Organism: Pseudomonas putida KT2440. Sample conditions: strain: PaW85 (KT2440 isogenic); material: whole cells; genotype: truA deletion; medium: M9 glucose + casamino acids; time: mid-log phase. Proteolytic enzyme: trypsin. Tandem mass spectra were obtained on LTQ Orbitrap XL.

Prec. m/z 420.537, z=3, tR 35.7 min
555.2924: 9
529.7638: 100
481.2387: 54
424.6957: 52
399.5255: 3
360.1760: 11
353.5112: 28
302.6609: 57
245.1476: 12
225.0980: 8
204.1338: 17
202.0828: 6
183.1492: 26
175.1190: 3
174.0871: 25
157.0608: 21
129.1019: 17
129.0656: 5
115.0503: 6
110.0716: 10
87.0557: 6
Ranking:
#1 NSPIEDDRGTR | confident
Mods: none; Chemical formula: C49H82N18O21; Theoretical neutral mass: 1258.5902 Da; Explained intensity: 74%; Bond coverage: 7 of 10; Taxon: Pseudomonas putida; Observed mass: 1258.589 Da
Identified fragments: y(9)(2+) 529.7638, y(5)(2+) 302.6609, y(8)(2+) 481.2387, y(7)(2+) 424.6957, y(9)(3+) 353.5112, a(2) 174.0871, y(4)(2+) 245.1476, y(6)(2+) 360.1760, b(2) 202.0828, a(1) 87.0557, y(1) 175.1190